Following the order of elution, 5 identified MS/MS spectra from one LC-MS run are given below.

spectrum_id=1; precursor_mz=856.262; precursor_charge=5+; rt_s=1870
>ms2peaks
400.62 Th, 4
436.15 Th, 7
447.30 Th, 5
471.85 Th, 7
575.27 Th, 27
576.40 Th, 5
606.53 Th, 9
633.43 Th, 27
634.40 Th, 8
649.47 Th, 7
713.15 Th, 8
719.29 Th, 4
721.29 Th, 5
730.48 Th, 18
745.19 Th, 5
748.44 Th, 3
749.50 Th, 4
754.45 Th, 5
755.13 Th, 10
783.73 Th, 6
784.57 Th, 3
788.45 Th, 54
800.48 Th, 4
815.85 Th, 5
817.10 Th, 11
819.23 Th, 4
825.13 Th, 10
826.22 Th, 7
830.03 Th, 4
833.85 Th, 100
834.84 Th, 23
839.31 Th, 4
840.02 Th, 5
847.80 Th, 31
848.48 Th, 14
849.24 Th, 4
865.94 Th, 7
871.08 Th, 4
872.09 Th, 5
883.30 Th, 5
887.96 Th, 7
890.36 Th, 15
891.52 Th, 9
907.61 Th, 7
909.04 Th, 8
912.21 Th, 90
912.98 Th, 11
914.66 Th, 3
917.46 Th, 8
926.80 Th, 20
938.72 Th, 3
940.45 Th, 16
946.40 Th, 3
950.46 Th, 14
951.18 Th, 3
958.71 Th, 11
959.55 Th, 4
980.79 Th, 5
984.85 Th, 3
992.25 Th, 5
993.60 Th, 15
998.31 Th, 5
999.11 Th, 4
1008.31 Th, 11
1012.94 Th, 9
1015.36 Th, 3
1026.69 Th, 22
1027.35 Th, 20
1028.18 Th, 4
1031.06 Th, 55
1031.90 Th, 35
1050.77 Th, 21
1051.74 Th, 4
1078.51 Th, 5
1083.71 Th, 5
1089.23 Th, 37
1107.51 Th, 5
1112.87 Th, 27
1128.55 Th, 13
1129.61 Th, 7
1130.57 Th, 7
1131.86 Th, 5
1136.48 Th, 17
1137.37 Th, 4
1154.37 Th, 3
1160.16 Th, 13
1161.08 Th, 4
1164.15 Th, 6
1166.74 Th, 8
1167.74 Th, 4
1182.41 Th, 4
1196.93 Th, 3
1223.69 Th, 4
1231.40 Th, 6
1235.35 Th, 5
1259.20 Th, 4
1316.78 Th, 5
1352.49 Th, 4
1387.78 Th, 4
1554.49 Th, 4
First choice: [TMT6plex]-ESEPQAAADATEVK[TMT6plex]ESTEEK[TMT6plex]PK[TMT6plex]DAADGEAK[TMT6plex]
Conf.: 0.99
Matched peaks: {"y22^3": 1089.23, "y23^3": 1112.87, "b3": 575.27, "y4": 633.43, "y21^3": 1050.77, "y20^3": 1027.35, "y10^2 or y5-18": 730.48, "y24^3": 1136.48, "b20^3": 940.45, "y7": 890.36, "y19^3": 993.60, "y18^3": 950.46, "b9": 1128.55, "y25^3": 1160.16, "b15^2": 1008.31, "y15^3": 755.13, "y7 isotope": 891.52, "y4 isotope": 634.40, "y11^2": 909.04, "b18^2": 1166.74, "b9 isotope": 1129.61, "y2": 447.30, "b5": 800.48, "y5": 748.44}

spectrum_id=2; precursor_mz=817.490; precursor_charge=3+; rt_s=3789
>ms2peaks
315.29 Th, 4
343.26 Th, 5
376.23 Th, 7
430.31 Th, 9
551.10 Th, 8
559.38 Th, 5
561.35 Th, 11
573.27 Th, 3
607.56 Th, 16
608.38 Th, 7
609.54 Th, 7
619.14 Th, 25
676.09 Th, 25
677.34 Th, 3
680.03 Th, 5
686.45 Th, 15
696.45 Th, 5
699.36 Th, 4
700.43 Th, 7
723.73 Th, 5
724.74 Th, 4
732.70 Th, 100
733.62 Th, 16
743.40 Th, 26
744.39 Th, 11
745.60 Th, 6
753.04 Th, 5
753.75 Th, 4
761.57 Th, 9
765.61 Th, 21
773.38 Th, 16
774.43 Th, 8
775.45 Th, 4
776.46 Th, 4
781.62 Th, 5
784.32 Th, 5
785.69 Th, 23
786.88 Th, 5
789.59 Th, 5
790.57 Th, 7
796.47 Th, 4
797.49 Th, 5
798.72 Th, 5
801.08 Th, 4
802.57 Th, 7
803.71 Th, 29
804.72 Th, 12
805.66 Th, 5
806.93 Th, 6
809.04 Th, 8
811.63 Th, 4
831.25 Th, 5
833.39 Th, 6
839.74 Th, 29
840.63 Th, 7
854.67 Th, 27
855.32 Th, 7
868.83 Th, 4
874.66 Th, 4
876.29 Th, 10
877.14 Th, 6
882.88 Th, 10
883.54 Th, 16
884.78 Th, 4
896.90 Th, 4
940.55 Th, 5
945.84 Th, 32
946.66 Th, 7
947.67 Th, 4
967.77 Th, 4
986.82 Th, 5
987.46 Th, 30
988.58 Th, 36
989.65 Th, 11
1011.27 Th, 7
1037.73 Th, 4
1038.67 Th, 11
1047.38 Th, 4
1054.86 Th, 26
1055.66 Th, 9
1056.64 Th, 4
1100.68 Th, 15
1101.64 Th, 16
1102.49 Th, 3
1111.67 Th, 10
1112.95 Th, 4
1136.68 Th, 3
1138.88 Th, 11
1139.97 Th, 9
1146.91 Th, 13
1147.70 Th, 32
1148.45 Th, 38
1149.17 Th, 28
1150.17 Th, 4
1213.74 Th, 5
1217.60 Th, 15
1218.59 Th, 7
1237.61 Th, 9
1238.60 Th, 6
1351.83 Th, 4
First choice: [TMT6plex]-ISMPDVDLHLK[TMT6plex]GPNVK[TMT6plex]
Conf.: 0.99
Matched peaks: {"y9^2": 732.70, "b14^2": 988.58, "y13^2": 945.84, "b7": 987.46, "y11^2": 839.74, "b11^2": 854.67, "y15^2": 1054.86, "y5": 743.40, "b9^2": 619.14, "y8^2 or b10^2": 676.09, "b5": 773.38, "y7^2": 607.56, "y6": 1100.68, "y4": 686.45, "y5 isotope": 744.39, "b3": 561.35, "b12^2": 882.88, "b9": 1237.61, "b2": 430.31, "b5 isotope": 774.43, "y1": 376.23, "b9 isotope": 1238.60, "b1": 343.26, "y7": 1213.74, "a1": 315.29}

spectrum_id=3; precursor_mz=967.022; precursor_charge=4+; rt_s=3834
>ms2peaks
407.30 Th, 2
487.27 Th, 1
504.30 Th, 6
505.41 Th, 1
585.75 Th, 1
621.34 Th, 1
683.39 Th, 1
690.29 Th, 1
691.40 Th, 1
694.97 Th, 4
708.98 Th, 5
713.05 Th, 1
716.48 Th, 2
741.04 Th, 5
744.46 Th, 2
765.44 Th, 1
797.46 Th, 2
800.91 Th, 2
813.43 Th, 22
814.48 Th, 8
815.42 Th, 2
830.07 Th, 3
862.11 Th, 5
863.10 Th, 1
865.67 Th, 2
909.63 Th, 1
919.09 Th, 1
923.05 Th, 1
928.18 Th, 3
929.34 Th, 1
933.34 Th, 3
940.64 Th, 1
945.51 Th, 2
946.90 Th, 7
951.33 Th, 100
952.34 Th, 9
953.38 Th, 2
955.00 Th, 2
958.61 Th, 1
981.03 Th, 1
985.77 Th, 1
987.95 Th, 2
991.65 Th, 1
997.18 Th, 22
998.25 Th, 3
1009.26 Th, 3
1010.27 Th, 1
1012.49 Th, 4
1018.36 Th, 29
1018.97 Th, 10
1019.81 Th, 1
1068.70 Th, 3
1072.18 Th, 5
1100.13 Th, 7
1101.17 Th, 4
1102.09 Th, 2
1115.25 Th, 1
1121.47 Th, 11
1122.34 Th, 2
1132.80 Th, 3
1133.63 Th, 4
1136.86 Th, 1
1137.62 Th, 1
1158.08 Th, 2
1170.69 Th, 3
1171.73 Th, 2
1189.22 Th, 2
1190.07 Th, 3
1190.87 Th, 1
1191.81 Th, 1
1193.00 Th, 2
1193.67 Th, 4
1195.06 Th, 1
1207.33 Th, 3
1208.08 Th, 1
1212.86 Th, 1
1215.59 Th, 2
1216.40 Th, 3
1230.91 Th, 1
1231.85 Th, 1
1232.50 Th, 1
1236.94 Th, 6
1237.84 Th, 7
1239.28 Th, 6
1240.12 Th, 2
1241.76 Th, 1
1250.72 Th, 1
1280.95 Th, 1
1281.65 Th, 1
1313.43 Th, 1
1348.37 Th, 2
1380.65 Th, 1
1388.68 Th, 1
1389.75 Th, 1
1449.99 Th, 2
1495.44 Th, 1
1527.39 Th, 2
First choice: [TMT6plex]-AMEEM[Oxidation]NGK[TMT6plex]DLEGENIEIVFAK[TMT6plex]PPDQK[TMT6plex]
Conf.: 0.85
Other candidates: [TMT6plex]-AM[Oxidation]EEMNGK[TMT6plex]DLEGENIEIVFAK[TMT6plex]PPDQK[TMT6plex] (confidence 0.15)
The fragments leave the site open.
Matched peaks (first sequence): {"b6": 951.33, "b21^3": 1018.36, "y5": 813.43, "b24^3": 1121.47, "b6 isotope": 952.34, "y5 isotope": 814.48, "b18^2": 1239.28, "y2": 504.30, "b9^2": 741.04, "y15^2": 1072.18, "b11^2": 862.11, "y8^2": 694.97, "b15^2": 1068.70, "b6-18": 933.34, "y6": 1170.69, "y11^2": 865.67, "y5^2": 407.30, "y6 isotope": 1171.73, "y2 isotope": 505.41}

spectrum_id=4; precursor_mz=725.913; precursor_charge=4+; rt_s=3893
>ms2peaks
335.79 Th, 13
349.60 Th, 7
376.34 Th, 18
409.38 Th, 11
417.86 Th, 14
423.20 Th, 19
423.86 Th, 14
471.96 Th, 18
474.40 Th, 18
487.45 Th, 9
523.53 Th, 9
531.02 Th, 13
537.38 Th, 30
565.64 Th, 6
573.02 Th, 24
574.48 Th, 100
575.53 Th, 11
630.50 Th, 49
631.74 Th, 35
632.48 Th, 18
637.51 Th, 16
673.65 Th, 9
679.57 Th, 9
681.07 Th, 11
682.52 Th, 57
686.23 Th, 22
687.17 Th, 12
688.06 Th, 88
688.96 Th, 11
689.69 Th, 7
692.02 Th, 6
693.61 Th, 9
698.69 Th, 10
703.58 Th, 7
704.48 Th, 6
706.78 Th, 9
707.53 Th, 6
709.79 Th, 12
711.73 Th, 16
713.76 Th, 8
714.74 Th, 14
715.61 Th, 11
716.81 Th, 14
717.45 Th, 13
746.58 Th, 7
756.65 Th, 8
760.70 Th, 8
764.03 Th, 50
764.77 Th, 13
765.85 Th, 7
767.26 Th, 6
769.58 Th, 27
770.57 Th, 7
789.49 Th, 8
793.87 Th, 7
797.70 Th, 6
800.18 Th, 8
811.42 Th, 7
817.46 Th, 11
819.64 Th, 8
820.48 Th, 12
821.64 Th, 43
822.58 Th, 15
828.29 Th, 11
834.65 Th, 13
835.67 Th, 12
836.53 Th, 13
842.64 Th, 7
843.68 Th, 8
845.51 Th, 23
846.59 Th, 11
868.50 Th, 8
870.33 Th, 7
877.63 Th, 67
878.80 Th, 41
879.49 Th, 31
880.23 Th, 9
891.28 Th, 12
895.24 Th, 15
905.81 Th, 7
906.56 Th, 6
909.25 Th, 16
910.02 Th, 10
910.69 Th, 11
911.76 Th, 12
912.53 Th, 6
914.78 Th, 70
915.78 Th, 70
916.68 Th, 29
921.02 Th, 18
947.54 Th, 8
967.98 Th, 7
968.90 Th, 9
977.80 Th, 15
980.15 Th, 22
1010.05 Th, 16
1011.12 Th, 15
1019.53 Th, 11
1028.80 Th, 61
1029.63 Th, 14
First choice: [TMT6plex]-RAQIFPMADDYTDSLITK[TMT6plex]K[TMT6plex]
Conf.: 0.99
Matched peaks: {"y6^2": 574.48, "b10^2": 688.06, "y12^2": 914.78, "b13^2": 877.63, "y14^2": 1028.80, "y8^2": 682.52, "y9^2": 764.03, "b9^2": 630.50, "y10^2": 821.64, "b7^2": 537.38, "b11^2": 769.58, "b8^2": 573.02, "b5": 845.51, "y13^2": 980.15, "b14^2": 921.02, "b6^2": 471.96, "y1": 376.34, "b15^2": 977.80, "y3": 834.65, "b5 isotope": 846.59, "y4": 947.54}

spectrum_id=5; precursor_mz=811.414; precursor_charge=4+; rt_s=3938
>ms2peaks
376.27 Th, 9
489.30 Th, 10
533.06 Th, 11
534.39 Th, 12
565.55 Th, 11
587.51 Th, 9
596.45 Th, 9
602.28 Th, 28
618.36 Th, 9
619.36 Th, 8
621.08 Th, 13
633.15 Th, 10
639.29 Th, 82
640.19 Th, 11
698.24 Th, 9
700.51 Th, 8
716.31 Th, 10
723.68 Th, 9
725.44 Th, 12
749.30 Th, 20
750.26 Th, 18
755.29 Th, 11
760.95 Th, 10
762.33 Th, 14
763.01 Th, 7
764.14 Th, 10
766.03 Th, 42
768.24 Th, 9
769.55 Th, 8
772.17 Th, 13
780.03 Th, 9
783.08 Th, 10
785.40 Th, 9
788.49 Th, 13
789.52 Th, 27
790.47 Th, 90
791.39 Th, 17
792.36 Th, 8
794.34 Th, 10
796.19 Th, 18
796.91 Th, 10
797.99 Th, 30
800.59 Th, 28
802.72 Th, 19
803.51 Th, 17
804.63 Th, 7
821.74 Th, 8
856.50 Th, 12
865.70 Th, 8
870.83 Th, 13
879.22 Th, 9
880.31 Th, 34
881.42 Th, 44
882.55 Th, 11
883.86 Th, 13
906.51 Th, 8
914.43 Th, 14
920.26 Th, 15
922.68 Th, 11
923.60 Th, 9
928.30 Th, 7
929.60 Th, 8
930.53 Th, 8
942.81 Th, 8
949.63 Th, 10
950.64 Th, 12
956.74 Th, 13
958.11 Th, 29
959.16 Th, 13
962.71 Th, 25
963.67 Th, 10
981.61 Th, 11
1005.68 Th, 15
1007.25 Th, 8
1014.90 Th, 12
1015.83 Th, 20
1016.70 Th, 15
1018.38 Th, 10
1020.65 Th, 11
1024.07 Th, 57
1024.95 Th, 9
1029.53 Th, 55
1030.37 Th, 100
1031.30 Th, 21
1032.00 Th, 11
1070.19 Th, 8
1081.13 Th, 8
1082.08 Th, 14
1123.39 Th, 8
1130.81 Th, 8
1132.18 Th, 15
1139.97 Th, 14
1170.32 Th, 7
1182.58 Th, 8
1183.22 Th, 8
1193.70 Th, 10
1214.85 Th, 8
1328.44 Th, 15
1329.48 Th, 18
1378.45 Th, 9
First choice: [TMT6plex]-QEDFMTTMDANEEK[TMT6plex]INAVVETGRR
Conf.: 0.99
Matched peaks: {"y15^3": 639.29, "y21^3": 881.42, "b5": 880.31, "y15^2": 958.11, "b3": 602.28, "b4": 749.30, "y16^2": 1015.83, "b9": 1328.44, "y14^2": 922.68, "y4": 489.30, "y5": 618.36, "y13^2": 865.70, "b12^2": 821.74, "y19^2": 1182.58, "y17^2": 1081.13}

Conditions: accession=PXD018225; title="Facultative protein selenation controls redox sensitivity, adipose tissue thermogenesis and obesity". The sample derives from Mus musculus. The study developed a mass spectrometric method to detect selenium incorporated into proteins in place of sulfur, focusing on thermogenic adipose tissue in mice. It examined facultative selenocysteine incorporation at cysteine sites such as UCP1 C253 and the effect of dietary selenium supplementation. Tissue homogenized with TCEP and iodoacetamide or NEM alkylation, LysC/trypsin digestion, C18 SPE; nanoLC C18 180 min gradient, data-dependent MS/MS on Orbitrap (Fusion/Velos), some experiments with TMT SPS-MS3 quantitation. The sample was digested using trypsin. Instrument: LTQ Orbitrap Velos (fragmentation by CID). Fragment m/z values are accurate only to about 0.5.